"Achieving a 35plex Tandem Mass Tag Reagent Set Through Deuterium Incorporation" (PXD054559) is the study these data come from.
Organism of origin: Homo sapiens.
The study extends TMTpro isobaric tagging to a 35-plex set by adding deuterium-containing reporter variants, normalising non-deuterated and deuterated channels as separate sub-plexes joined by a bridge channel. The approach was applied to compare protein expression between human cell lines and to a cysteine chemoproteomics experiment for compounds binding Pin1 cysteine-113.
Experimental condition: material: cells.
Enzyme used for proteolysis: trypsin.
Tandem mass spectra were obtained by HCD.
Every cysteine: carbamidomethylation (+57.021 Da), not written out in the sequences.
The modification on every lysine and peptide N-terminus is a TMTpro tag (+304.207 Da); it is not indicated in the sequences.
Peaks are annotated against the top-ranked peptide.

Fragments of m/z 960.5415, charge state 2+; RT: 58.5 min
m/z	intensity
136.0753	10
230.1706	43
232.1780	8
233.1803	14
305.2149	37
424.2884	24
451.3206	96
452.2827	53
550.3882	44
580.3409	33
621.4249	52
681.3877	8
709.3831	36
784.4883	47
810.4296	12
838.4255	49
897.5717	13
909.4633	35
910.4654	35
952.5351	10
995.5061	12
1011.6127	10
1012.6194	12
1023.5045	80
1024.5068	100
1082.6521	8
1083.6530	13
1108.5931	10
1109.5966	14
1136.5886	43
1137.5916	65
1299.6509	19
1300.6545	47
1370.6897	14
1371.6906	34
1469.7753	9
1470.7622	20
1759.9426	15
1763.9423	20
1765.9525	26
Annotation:
mz,ion
451.32,y1+ +K
550.39,y2+ +V
621.42,y3+ +A
784.49,y4+ +Y
897.57,y5+ +I
1011.61,y6+ +N
1082.65,y7+ +A
452.28,b1+ +F
580.34,b2+ +Q
709.38,b3+ +E
838.43,b4+ +E
909.46,b5+ +A
1023.50,b6+ +N
1136.59,b7+ +I
1299.65,b8+ +Y
1370.69,b9+ +A
424.29,a1+
681.39,a3+
810.43,a4+
995.51,a6+
1108.59,a7+
136.08,imm(Y)
305.21,whole tag
910.47,b5+ isotope
1012.62,y6+ isotope
1024.51,b6+ isotope
Peptide call: FQEEANIYAVK
Assignment confidence: 0.99
Mods: only the fixed ones | Monoisotopic mass: 1919.0650 Da | Share of listed intensity explained: 73% | Bonds covered: 10 of 10 | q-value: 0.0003 | Order not fixed by the main ion series: none